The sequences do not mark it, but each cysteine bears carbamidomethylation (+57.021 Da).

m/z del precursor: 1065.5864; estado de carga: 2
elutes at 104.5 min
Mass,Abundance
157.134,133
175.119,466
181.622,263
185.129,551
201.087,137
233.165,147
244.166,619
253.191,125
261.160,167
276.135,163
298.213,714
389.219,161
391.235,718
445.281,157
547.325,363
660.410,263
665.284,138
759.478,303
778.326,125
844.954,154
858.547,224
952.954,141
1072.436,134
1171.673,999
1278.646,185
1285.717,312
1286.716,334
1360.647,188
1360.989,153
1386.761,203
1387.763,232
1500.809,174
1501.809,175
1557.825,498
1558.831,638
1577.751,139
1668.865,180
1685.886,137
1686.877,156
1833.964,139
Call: AIIFQGNTNPTDVVLGVFPK (confidence 0.99)
Molecular formula: C99H156N24O28 | Calculated monoisotopic mass: 2129.1521 Da | Matched intensity: 78% | Bond coverage: 14 of 19 | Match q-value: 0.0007 | Protein's organism: Cricetulus griseus | Neutral mass: 2129.158 Da | Residues the ladder does not order: A1-I2, P10-D12, G16-V17, P19-K20
Marked peaks:
157.134	a2
185.129	b2
233.165	internal IF-CO
244.166	y2
261.160	internal IF
276.135	internal FQ
298.213	b3
389.219	internal IFQ
391.235	y3
445.281	b4
547.325	y5
660.410	y6
759.478	y7
858.547	y8
1171.673	y11
1285.717	y12
1286.716	y12 M+1
1386.761	y13
1387.763	y13 M+1
1500.809	y14
1501.809	y14 M+1
1557.825	y15
1558.831	y15 M+1
1668.865	y16-NH3
1685.886	y16
1686.877	y16 M+1

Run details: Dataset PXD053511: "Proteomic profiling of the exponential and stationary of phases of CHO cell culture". The sample analysed here came from Cricetulus griseus. Conditions of this sample: strain: CHO-K1GS (non-antibody producing); material: cell pellet; medium: CD FortiCHO with 4 mM L-glutamine; treatment: cycloheximide before harvest; dose: 100 µg/ml for 5 min; time: 96 h (exponential phase). The sample was digested using trypsin. Spectra were recorded on Orbitrap Eclipse using HCD fragmentation.